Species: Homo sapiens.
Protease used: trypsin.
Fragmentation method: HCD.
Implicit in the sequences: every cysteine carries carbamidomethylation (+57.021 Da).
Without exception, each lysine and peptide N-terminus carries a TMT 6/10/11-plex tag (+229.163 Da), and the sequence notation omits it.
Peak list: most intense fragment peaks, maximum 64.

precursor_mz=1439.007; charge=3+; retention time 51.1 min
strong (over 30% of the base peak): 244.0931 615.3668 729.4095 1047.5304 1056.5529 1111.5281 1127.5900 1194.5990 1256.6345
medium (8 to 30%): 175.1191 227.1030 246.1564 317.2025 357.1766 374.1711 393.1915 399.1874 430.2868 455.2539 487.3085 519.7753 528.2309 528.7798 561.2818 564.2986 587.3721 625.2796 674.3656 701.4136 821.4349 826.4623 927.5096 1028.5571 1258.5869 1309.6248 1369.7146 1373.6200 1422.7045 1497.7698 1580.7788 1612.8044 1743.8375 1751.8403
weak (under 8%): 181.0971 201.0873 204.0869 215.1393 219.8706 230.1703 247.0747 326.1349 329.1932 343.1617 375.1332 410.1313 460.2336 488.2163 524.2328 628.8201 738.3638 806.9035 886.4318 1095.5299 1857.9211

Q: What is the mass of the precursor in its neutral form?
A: Using (m/z − 1.00728) × 3, the mass is 4313.999 Da.

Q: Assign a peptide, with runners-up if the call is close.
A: SLGQNPTEAELQDMINEVDADGNGTIDFPEFLTMM(+15.99)AR
Match confidence: 95%
Alternative assignments: SLGQNPTEAELQDMINEVDADGNGTIDFPEFLTM(+15.99)MAR (confidence 5%)

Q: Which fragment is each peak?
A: 175.1191 y1; 201.0873 internal EA; 215.1393 internal TI; 227.1030 internal PE; 230.1703 whole tag; 244.0931 internal QD; 246.1564 y2; 247.0747 internal DM; 317.2025 b1; 329.1932 y3-64; 343.1617 internal NEV; 357.1766 internal LQD; 374.1711 internal FPE; 375.1332 internal QDM; 393.1915 y3; 399.1874 internal PTEA; 430.2868 b2; 460.2336 y4-64; 487.3085 b3; 488.2163 internal LQDM; 524.2328 y4; 528.2309 internal PTEAE; 561.2818 y5-64; 587.3721 a4; 615.3668 b4; 625.2796 y5; 674.3656 y6-64; 701.4136 a5; 729.4095 b5; 738.3638 y6; 821.4349 y7-64; 826.4623 b6; 927.5096 b7; 1028.5571 a8; 1047.5304 y9-64; 1056.5529 b8; 1111.5281 y9; 1127.5900 b9; 1194.5990 y10-64; 1256.6345 b10; 1258.5869 y10; 1309.6248 y11-64; 1369.7146 b11; 1373.6200 y11; 1422.7045 y12-64; 1497.7698 b12; 1580.7788 y14-64; 1612.8044 b13; 1743.8375 b14; 1751.8403 y16-64

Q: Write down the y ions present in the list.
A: y1, y2, y3, y4, y5, y6, y9, y10 and y11.

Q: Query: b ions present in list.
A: b1, b2, b3, b4, b5, b6, b7, b8, b9, b10, b11, b12, b13 and b14.

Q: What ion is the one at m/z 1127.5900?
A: m/z 1127.5900: b9, the first 9 residues (SLGQNPTEA), charge 1+.